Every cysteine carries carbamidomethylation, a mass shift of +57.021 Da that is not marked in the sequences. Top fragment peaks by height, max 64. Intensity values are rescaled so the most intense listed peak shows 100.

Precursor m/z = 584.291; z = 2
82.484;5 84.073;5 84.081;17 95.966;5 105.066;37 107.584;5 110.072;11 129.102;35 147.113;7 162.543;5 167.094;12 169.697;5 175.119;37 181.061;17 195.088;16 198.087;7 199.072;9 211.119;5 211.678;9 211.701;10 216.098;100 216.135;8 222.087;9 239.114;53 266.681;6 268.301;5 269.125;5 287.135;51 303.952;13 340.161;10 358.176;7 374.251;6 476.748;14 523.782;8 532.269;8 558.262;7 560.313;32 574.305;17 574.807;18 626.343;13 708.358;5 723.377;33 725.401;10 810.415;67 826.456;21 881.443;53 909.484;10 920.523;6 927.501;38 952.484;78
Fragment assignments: 175.119: y1 +R; 374.251: y3 +AK; 560.313: y5 +GE; 723.377: y6 +Y; 810.415: y7 +S; 881.443: y8 +A; 952.484: y9 +A; 476.748: y9^2; 216.098: b2 +SQ; 287.135: b3 +A; 358.176: b4 +A; 532.269: y10-17^2; 198.087: b2-18; 199.072: b2-17; 269.125: b3-18; 340.161: b4-18; 84.081: immonium K-17
Candidate: SQAASYGEAKR, confident, 99%
Mods: none
Bond coverage: 7 of 10
Protein: Myomesin 2 (Myom2, Q14BI5)
Neutral mass: 1166.567 Da

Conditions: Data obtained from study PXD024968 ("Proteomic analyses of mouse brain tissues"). Biological source: Mus musculus. The proteins underwent trypsin digestion. Recorded with HCD fragmentation (instrument: Q Exactive HF).